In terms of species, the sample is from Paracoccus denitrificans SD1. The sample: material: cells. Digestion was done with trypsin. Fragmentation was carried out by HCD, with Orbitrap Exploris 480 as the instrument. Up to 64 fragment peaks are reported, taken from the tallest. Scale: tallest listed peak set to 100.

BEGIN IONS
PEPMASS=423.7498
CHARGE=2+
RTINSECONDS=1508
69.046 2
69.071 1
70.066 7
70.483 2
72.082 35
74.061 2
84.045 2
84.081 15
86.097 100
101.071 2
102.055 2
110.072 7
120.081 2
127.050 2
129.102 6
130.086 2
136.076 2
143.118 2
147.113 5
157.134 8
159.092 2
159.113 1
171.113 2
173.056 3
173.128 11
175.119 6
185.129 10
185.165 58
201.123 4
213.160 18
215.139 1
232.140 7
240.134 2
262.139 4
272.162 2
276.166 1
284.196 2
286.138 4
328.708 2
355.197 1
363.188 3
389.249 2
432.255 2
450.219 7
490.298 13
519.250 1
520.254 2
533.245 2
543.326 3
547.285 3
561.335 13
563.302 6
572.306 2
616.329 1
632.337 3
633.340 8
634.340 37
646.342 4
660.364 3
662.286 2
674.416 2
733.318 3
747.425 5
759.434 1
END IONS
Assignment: VIALSTDK
Estimated probability: 99%
Next best: none in contention
Modified residues: none
Molecular formula: C37H67N9O13
Theoretical neutral mass: 845.4858 Da
Error: -0.9 ppm
Explained intensity: 71%
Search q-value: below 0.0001
Protein's organism: Paracoccus denitrificans
Precursor neutral mass: 845.485 Da
Residues the ladder does not order: none
Peaks accounted for:
m/z 86.097: imm(L/I)
m/z 185.165: a_2
m/z 634.340: y_6
m/z 72.082: imm(V)
m/z 213.160: b_2
m/z 84.081: imm(K-NH3)
m/z 173.128: int LS-CO
m/z 185.129: int IA
m/z 157.134: int IA-CO
m/z 450.219: y_4
m/z 129.102: y_1-H2O
m/z 563.302: y_5
m/z 147.113: y_1
m/z 747.425: y_7
m/z 262.139: y_2
m/z 201.123: int LS
m/z 363.188: y_3
m/z 284.196: b_3
m/z 74.061: imm(T)
m/z 272.162: int ALS
m/z 130.086: y_1-NH3
m/z 616.329: y_6-H2O
Probable co-eluting peptide: GDLATITR [z=2] - b_2 173.056, y_1 175.119, y_2 276.166, b_3 286.138, y_3 389.249, y_4 490.298, y_5 561.335, y_6 674.416